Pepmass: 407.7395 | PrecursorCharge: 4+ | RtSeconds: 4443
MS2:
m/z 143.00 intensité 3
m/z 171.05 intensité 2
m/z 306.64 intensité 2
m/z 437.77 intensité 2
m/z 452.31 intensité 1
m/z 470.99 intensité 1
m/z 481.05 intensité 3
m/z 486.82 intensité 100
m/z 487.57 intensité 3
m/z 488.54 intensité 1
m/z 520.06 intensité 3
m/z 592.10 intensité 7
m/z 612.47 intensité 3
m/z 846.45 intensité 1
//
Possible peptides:
* AVFKGGQDNVPVLKR	90%
Modifications: none
Chemical formula: C73H122N22O20
Precursor mass error: +5.1 ppm
Matched intensity: 89%
Bonds covered: 3 of 14
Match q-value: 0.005
Measured neutral mass: 1626.929 Da
Assignments: 143.00 a2, 171.05 b2, 306.64 y5 2+, 486.82 y13 3+, 592.10 y11 2+, 612.47 y5

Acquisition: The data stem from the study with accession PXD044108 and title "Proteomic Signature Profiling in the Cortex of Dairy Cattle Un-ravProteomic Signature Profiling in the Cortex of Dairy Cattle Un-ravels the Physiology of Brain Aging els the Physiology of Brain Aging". The specimen is from Bos taurus. The sample: material: brain cortex; health: healthy; treatment: adult (7-12 years). Proteins were subjected to digestion with trypsin. Instrument: LTQ Orbitrap (fragmentation by CID). Low-resolution MS/MS; allow 0.5 m/z on fragment masses.